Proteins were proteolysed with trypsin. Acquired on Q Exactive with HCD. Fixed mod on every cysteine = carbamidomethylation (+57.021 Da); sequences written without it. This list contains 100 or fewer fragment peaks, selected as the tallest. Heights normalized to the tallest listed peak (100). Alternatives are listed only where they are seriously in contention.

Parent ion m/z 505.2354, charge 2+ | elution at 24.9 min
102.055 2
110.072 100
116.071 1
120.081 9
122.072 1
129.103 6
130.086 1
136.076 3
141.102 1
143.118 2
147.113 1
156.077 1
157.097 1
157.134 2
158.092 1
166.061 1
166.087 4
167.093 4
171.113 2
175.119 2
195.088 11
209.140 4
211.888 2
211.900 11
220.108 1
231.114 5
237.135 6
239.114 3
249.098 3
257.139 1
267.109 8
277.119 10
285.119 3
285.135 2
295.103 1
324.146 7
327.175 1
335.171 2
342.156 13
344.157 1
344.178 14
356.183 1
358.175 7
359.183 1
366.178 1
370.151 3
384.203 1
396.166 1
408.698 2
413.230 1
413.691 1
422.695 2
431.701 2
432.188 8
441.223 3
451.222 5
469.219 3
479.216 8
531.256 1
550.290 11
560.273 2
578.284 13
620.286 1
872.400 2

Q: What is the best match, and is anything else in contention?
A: HGFHVHEF
Posterior probability: 99%

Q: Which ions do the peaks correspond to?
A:
102.055 imm(E)
110.072 imm(H)
120.081 imm(F)
166.087 y1
167.093 a2
195.088 b2
209.140 int HV-CO
237.135 int HV
239.114 int HE-CO
249.098 int HE-H2O
257.139 int FH-CO
267.109 int HE
277.119 y2-H2O
285.135 int FH
324.146 b3-H2O
342.156 b3
358.175 b6^2
366.178 int VHE
384.203 int FHV
413.691 b7-H2O^2
422.695 b7^2
432.188 y3
441.223 int GFHV
451.222 a4
479.216 b4
531.256 y4
550.290 a5
560.273 b5-H2O
578.284 b5
872.400 y7

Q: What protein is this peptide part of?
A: superoxide dismutase (A0A1I8GP50), residues 42 to 49 (other genes whose proteins hold it: 3).